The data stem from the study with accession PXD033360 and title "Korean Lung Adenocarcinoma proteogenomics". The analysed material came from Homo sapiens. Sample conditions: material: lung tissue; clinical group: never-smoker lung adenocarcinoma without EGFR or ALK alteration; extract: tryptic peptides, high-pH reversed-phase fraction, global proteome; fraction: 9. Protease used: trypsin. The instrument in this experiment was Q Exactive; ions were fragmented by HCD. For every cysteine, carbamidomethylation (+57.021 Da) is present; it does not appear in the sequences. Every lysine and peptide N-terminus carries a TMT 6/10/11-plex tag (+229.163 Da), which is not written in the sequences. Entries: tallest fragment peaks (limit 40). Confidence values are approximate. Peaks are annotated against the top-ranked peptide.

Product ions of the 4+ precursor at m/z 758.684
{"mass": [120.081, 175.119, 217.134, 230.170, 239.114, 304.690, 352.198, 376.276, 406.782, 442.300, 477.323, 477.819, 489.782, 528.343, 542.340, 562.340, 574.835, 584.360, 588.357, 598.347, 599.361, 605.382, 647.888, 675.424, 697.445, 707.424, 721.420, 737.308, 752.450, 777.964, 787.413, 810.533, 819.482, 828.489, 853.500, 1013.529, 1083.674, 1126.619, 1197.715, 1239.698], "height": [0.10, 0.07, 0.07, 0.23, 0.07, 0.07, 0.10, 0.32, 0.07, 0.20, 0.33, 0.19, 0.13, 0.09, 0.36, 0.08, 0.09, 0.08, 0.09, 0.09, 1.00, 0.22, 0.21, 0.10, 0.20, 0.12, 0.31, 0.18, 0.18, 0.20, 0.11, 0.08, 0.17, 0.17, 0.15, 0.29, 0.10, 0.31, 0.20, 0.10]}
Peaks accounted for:
376.28  y(1)
477.32  y(2)
605.38  y(3)
752.45  y(4)
853.50  y(5)
1013.53  y(6)
1126.62  y(7)
1239.70  y(8)
406.78  b(5)(2+)
442.30  b(6)(2+)
477.82  b(7)(2+)
1083.67  b(8)
542.34  b(8)(2+)
1197.72  b(9)
599.36  b(9)(2+)
647.89  b(10)(2+)
721.42  b(11)(2+)
777.96  b(12)(2+)
828.49  b(13)(2+)
598.35  b(14)(3+)
588.36  y(3)-17
819.48  b(13)-18(2+)
239.11  internal-TH
352.20  internal-LTH
120.08  imm(F)
230.17  whole tag
Potential peptides:
  RVLTLAAENPFLTHLICTFQTK | 99%
Bond coverage: 17 of 21
Protein match: Protein kinase C delta type (PRKCD, Q05655)
Position in protein: 399-420
Taxon: Homo sapiens
Measured neutral mass: 3030.707 Da